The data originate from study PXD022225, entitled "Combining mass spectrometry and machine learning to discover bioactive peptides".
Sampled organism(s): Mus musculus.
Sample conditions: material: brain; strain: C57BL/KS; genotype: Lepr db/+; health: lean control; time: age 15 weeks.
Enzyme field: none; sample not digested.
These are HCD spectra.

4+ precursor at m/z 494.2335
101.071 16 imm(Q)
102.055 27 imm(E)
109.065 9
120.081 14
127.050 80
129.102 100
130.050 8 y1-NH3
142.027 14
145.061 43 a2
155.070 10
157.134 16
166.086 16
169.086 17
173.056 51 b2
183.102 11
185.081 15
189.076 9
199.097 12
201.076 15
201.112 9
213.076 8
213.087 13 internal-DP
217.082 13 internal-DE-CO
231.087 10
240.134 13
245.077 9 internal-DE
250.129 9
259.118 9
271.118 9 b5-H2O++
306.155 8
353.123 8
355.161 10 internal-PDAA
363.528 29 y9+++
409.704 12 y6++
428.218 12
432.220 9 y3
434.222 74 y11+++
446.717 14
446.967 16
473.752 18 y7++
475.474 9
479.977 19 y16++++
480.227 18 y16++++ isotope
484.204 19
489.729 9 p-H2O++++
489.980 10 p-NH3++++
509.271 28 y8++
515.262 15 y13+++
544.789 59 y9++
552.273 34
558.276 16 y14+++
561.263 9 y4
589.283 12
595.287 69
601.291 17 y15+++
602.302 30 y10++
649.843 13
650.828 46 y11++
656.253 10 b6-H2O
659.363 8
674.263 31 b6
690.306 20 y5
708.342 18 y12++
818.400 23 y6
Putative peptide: GDEEKDPDAAKKEEERQ
Probability correct: 99%
Could also be: none
Molecular formula: C79H128N24O35 | Precursor mass error: +3.8 ppm | Bond coverage: 14 of 16 | Measured neutral mass: 1972.905 Da